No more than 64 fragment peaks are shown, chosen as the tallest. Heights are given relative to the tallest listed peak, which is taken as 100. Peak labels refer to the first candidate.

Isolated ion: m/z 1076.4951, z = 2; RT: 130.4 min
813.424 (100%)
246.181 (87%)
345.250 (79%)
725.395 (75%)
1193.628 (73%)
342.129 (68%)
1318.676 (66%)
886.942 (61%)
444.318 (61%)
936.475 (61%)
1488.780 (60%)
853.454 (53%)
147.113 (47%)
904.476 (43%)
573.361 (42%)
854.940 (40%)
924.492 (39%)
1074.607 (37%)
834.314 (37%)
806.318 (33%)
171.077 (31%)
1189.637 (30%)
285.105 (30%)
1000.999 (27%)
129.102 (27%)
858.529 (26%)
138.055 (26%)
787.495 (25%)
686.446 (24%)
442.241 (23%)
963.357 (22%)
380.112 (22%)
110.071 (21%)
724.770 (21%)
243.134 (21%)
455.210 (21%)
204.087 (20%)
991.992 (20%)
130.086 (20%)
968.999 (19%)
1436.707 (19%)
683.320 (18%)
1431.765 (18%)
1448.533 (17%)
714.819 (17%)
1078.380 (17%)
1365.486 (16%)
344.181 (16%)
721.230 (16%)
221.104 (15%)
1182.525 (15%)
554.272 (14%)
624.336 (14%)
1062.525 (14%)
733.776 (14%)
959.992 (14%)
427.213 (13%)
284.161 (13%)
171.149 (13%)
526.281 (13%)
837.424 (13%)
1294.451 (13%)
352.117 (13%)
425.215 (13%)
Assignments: 110.071 (Imm-H), 129.102 (y1-H2O), 130.086 (y1-NH3), 147.113 (y1), 243.134 (IE internal), 246.181 (y2), 344.181 (TLE internal), 345.250 (y3), 352.117 (a3), 380.112 (b3), 444.318 (y4), 455.210 (M(ox)HGI internal), 573.361 (y5), 686.446 (y6), 721.230 (b6), 724.770 (b13-H2O 2+), 733.776 (b13 2+), 787.495 (y7), 806.318 (a7), 813.424 (y15 2+), 834.314 (b7), 854.940 (y16-CH4SO 2+), 858.529 (y8), 886.942 (y16 2+), 904.476 (y17-CH4SO 2+), 936.475 (y17 2+), 963.357 (b8), 968.999 (y18-CH4SO 2+), 991.992 (y18-H2O 2+), 1000.999 (y18 2+), 1074.607 (y10), 1078.380 (b9), 1189.637 (y11), 1294.451 (b11), 1318.676 (y12), 1365.486 (b12), 1431.765 (y13), 1448.533 (b13-H2O), 1488.780 (y14)
Rank 1: C(triox)EVM(ox)HGIEDSEATLEVVVK
Conf.: fairly confident
Mods: trioxidation on C1 and oxidation on M4; Elemental formula: C88H146N22O36S2; Error: +2.1 ppm; Share of listed intensity explained: 67%; Bonds covered: 17 of 18; Protein: Aggrecan core protein (ACAN, P16112); Location: 133-151; Protein's organism: Homo sapiens; Neutral mass: 2150.976 Da; Order taken from the database: S10-E11

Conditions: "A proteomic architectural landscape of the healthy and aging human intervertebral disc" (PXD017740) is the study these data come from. Sample origin: Homo sapiens. Protease for the digest: trypsin. Run on Orbitrap Fusion Lumos, fragmented with HCD.